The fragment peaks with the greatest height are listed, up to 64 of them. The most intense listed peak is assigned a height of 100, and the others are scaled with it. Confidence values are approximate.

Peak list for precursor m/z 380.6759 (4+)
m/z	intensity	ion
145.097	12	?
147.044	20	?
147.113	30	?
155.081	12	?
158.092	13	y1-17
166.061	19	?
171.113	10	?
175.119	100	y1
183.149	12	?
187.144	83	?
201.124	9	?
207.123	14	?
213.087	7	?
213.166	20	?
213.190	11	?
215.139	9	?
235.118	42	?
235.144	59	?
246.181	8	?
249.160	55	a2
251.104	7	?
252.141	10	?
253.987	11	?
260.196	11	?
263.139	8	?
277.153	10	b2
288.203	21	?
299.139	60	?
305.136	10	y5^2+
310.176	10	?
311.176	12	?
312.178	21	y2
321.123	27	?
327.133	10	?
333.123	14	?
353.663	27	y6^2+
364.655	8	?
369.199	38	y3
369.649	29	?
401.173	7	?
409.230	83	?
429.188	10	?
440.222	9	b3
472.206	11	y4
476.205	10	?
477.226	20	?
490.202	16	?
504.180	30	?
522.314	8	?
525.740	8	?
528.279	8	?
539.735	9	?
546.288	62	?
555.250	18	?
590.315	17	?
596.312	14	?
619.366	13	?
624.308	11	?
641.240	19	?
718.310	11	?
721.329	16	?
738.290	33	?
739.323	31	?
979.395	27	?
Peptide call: LYYVCTAPHCGHR (prob. 90%)
Chemical formula: C67H98N20O17S2 | Bond coverage: 8 of 12 | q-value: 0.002 | Species: Homo sapiens | Precursor neutral mass: 1518.674 Da | Order not fixed by the main ion series: L1-Y2, V4-A7

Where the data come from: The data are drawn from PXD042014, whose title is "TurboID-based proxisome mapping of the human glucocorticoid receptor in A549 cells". The sample originates from Homo sapiens. Sample details: strain: A549; material: cells; extract: streptavidin pull-down of biotinylated proteins. enzyme=trypsin. The instrument in this experiment was Q Exactive HF; ions were fragmented by HCD.